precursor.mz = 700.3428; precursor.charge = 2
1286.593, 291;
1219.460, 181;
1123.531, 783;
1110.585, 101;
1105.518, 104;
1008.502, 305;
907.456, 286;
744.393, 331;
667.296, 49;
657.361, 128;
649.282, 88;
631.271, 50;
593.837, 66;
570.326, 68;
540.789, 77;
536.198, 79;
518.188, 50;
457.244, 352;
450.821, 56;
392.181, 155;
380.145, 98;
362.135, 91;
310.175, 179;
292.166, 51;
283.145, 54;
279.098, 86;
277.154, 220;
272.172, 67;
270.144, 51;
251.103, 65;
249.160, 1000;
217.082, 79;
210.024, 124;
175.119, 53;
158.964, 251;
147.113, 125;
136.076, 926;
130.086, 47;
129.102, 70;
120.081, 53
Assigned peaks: y1 (147.113), y2 (310.175), y3 (457.244), y4 (570.326), y5 (657.361), y6 (744.393), y7 (907.456), y8 (1008.502), y9 (1123.531), y10 (1286.593), b2 (277.154), b3 (392.181), y1-H2O (129.102), y1-NH3 (130.086), y2-H2O (292.166), y9-H2O (1105.518), a2 (249.160), int DT (217.082), int YS (251.103), int YD (279.098), int YDT-H2O (362.135), int YDT (380.145), immonium F (120.081), immonium Y (136.076)
Call: IYDTYSSIFYK
Certainty: confident
Mods: none | Calculated mass: 1398.6707 Da | Explained intensity: 81% | Backbone bonds with an ion: 10 of 10 | Protein match: Poly(R)-hydroxyalkanoic acid synthase (phbC, A0A2K5APY0) | Protein's organism: Candidatus Nitrosocaldus | Precursor neutral mass: 1398.671 Da

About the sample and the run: The sample is from Candidatus Nitrosocaldus cavascurensis. For digestion, trypsin was used. The peptides were measured on Q Exactive HF. Fragments with a clear isotope pattern were recalculated as singly charged ions.